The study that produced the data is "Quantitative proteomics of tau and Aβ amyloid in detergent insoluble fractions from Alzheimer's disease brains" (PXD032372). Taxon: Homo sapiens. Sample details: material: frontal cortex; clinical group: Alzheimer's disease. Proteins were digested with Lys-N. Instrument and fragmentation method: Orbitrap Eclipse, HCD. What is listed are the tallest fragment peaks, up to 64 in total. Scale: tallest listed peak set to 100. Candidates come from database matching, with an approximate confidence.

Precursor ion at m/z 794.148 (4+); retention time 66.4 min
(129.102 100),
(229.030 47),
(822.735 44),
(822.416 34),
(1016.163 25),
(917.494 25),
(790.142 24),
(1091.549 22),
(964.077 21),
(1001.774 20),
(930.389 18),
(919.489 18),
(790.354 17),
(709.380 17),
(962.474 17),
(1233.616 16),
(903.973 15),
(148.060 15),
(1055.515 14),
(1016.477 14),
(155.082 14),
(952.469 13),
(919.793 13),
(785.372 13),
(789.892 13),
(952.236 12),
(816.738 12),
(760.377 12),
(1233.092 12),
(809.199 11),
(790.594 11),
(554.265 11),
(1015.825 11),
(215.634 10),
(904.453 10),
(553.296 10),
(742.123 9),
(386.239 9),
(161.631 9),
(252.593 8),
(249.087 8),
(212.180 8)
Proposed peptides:
  KC[Carbamidomethyl]GILHPGEDFLC[Carbamidomethyl]LEGKDFNRRIRNE - 90%
PTMs: carbamidomethylation on C2 and carbamidomethylation on C13 | Chemical formula: C136H217N43O41S2 | Matched intensity: 28% | Backbone bonds with an ion: 7 of 25 | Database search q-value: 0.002 | Protein: Plasma membrane calcium-transporting ATPase 1 (ATP2B1, P20020) | Species: Homo sapiens | Precursor neutral mass: 3172.563 Da
Identified fragments: 148.060 y1+; 554.265 b10++; 709.380 b6+; 789.892 prec-NH3++++; 790.142 prec-NH3++++ 13C; 822.416 y20+++; 903.973 y14++; 962.474 y24+++; 1015.825 y25+++; 1016.163 y25+++ 13C; 1091.549 y17++; 1233.092 y20++